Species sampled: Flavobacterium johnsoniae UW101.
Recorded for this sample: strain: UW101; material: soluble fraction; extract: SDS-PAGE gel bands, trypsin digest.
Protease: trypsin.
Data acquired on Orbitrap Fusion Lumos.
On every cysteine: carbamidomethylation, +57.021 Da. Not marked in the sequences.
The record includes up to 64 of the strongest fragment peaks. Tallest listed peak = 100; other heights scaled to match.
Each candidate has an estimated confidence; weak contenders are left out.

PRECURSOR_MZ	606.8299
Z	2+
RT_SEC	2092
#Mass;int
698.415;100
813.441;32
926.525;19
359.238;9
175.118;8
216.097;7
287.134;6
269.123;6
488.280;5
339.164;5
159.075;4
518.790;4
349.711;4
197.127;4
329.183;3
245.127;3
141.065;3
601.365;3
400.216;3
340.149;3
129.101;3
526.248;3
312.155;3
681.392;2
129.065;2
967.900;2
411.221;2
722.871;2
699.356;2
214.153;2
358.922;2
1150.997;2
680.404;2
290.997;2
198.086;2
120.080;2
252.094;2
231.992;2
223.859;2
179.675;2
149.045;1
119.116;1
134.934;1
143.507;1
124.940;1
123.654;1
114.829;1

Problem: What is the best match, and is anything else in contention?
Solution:
  ASQLDPIEALR, probability 99%

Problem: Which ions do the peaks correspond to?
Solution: [(141.07, "b2-H2O"), (159.08, "b2"), (175.12, "y1"), (198.09, "internal-SQ-H2O"), (216.10, "internal-SQ"), (269.12, "b3-H2O"), (287.13, "b3"), (349.71, "y6++"), (359.24, "y3"), (400.22, "b4"), (411.22, "internal-PIEA"), (488.28, "y4"), (518.79, "y9-H2O++"), (601.37, "y5"), (680.40, "y6-H2O"), (681.39, "y6-NH3"), (698.42, "y6"), (813.44, "y7"), (926.53, "y8")]